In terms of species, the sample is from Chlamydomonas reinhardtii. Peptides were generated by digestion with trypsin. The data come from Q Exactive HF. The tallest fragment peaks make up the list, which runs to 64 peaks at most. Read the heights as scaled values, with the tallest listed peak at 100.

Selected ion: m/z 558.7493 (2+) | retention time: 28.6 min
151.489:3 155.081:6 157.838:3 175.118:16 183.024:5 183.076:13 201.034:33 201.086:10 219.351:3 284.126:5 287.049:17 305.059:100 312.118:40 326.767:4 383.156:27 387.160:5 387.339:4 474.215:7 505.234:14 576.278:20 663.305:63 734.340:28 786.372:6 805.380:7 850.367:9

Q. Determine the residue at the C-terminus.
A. Residue: arginine (R).

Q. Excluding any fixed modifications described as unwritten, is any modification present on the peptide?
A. Yes. What should be reported: cyclisation to pyroglutamate on the N-terminus.

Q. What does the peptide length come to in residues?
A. The peptide has 11 residues.

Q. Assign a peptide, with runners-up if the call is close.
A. (pyro)-QAEAASATNDR
Conf.: 99%

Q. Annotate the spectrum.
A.
- a2, 155.081
- y1, 175.118
- b2, 183.076
- internal AE, 201.086
- a3, 284.126
- b3, 312.118
- b4, 383.156
- y3-17, 387.160
- y4, 505.234
- y5, 576.278
- y6, 663.305
- y7, 734.340
- y8, 805.380

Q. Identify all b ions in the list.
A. b2, b3 and b4.

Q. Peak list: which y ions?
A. y1, y4, y5, y6, y7 and y8.

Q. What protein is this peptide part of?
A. UDP-3-O-acyl-N-acetylglucosamine deacetylase (CHLRE_16g653350v5, A0A2K3CSZ9), residues 65 to 75.